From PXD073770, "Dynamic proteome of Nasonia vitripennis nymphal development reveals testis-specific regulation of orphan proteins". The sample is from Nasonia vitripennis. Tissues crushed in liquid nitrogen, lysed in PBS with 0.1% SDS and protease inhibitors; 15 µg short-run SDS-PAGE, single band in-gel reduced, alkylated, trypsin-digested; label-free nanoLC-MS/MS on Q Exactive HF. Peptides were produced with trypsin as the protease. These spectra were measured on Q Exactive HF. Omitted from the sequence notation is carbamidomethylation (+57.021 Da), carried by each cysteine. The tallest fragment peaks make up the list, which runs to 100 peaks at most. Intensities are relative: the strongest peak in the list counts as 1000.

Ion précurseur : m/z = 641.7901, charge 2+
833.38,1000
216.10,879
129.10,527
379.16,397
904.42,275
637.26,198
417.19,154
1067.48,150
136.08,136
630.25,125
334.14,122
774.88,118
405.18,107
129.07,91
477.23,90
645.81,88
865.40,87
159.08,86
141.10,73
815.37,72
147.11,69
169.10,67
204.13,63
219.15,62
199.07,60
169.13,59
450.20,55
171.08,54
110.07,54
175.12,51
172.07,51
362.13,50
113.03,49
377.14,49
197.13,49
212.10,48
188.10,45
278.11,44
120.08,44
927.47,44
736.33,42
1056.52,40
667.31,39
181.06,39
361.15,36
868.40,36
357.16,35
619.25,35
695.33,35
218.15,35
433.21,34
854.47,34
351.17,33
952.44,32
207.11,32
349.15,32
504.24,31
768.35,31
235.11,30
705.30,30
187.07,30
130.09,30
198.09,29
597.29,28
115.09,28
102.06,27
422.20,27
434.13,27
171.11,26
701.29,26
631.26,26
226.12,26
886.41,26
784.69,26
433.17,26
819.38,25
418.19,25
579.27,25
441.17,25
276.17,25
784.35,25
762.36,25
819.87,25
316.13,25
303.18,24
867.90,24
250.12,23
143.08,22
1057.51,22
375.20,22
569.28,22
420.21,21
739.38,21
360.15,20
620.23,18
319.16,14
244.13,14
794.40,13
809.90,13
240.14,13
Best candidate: TNYAPVCGTDGK, very high
Monoisotopic mass: 1281.5660 Da; Precursor error: -0.2 ppm; Backbone bonds with an ion: 10 of 11
Fragment annotation: 833.38 = y8, 216.10 = b2, 129.10 = y1-H2O, 379.16 = b3, 904.42 = y9, 637.26 = y6, 417.19 = y8^2, 1067.48 = y10, 136.08 = Imm-Y, 630.25 = internal-PVCGTD, 477.23 = y5, 159.08 = internal-GT, 141.10 = internal-AP-CO, 815.37 = y8-H2O, 147.11 = y1, 169.10 = internal-AP, 204.13 = y2, 199.07 = b2-NH3, 169.13 = internal-PV-CO, 450.20 = b4, 362.13 = b3-NH3, 197.13 = internal-PV, 188.10 = a2, 278.11 = internal-NY, 736.33 = y7, 361.15 = b3-H2O, 357.16 = internal-PVC, 619.25 = y6-H2O, 351.17 = a3, 207.11 = internal-YA-CO, 349.15 = internal-NYA, 235.11 = internal-YA, 130.09 = y1-NH3, 198.09 = b2-H2O, 422.20 = a4, 434.13 = internal-CGTD, 886.41 = y9-H2O, 433.17 = b4-NH3, 250.12 = internal-NY-CO, 420.21 = y4, 360.15 = y7-NH3^2, 620.23 = y6-NH3, 319.16 = y3